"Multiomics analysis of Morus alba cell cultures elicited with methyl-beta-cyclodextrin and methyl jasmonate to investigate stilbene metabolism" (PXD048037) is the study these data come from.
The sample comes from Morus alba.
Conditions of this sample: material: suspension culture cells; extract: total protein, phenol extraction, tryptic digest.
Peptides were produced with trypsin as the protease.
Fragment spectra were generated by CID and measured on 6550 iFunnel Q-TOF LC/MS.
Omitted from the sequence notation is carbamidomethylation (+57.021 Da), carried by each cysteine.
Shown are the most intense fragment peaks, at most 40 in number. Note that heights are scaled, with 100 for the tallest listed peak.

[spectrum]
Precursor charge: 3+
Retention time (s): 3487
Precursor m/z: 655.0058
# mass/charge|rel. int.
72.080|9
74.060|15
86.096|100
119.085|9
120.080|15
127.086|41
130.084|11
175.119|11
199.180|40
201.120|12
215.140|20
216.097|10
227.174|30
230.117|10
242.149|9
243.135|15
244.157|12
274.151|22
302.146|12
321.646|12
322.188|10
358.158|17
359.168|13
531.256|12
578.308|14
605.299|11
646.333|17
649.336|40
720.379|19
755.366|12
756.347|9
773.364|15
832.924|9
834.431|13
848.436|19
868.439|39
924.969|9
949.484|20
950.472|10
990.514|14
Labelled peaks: 74.060 immonium T, 86.096 immonium L/I, 120.080 immonium F, 175.119 y1, 215.140 a2, 216.097 internal SQ, 242.149 internal QL, 243.135 b2, 322.188 y2, 358.158 b3, 578.308 y4, 649.336 y5, 720.379 y6, 755.366 b7-H2O, 756.347 b7-NH3, 773.364 b7, 848.436 y7, 868.439 b8-H2O, 949.484 y8
Rank 1: IEDLSSQLQTQAAQQFR
Estimated probability: 90%
Next best: none
Modified residues: none; Theoretical neutral mass: 1961.9807 Da; Neutral mass: 1961.996 Da; Order taken from the database: I1-E2, L4-Q7, L8-Q9